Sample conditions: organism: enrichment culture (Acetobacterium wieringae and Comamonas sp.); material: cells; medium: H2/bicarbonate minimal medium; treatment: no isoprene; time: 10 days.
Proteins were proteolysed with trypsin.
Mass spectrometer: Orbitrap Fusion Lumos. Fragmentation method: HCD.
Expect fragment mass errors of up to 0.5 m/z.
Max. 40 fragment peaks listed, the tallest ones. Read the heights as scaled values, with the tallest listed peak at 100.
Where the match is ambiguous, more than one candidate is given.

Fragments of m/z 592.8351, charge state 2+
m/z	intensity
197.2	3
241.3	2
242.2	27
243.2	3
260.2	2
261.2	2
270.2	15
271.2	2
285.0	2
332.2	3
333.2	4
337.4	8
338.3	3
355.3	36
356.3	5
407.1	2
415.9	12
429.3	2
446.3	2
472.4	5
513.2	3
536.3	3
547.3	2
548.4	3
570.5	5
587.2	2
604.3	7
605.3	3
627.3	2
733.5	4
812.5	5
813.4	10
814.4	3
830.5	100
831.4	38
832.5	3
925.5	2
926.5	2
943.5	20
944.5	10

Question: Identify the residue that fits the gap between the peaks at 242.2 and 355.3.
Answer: The residue mass of leucine or isoleucine (L/I) is 113.1, which matches the gap of 113.1.

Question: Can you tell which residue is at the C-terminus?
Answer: Lysine (K).

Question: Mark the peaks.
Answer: 446.3 is y4, 547.3 is y5 +T, 604.3 is y6 +G, 733.5 is y7 +E, 830.5 is y8 +P, 415.9 is y8(2+), 943.5 is y9 +I, 472.4 is y9(2+), 536.3 is y10(2+) +K, 242.2 is b2 +LK, 355.3 is b3 +I, 429.3 is y4-NH3, 587.2 is y6-NH3, 812.5 is y8-H2O, 813.4 is y8-NH3, 925.5 is y9-H2O, 926.5 is y9-NH3, 337.4 is b3-H2O, 356.3 is b3 M+1, 605.3 is y6 M+1, 814.4 is y8-NH3 M+1, 831.4 is y8 M+1, 944.5 is y9 M+1

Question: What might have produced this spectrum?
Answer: LKIPEGTQNGK, high, 99%

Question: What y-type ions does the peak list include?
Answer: y4, y5, y6, y7, y8, y9 and y10.

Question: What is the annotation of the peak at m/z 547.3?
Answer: The peak at m/z 547.3 comes from y5, that is, the last 5 residues (TQNGK), charge 1+.

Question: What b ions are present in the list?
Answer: b2 and b3.